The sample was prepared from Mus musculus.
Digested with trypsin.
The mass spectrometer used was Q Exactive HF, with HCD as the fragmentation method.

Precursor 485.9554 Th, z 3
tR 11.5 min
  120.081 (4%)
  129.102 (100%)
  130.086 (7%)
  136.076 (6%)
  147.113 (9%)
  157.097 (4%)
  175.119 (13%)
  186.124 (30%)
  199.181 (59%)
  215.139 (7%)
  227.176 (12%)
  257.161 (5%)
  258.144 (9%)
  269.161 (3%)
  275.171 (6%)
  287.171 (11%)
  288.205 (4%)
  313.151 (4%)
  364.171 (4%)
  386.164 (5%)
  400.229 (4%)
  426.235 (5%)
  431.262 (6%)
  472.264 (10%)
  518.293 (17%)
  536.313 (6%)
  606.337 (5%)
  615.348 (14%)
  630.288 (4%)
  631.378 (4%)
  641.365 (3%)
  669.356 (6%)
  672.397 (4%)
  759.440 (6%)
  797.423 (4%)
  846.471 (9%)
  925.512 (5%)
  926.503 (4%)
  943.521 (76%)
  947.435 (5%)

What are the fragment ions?
y1-H2O	129.10
y1-NH3	130.09
y1	147.11
internal-GV	157.10
internal-GK	186.12
a2	199.18
internal-IT	215.14
b2	227.18
y2-H2O	257.16
y2-NH3	258.14
internal-TGK-H2O	269.16
y2	275.17
internal-TGK	287.17
internal-PSGA	313.15
internal-PSGAI	426.24
y4	431.26
y10 2+	472.26
y5	518.29
y11 2+	536.31
y13-H2O 2+	606.34
y13 2+	615.35
y6	631.38
y8	759.44
y9	846.47
y10-H2O	925.51
y10-NH3	926.50
y10	943.52

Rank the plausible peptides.
IITGKPSGAISGVQK [firm, 99%]

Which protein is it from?
Serine/threonine-protein kinase TBK1 (Tbk1, Q9WUN2), residues 237 to 251.

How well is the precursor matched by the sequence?
A theoretical m/z of 485.9558 puts the error at -0.9 ppm.

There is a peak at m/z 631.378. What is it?
Peak m/z 631.378 -> y6: the last 6 residues (ISGVQK), charge 1+.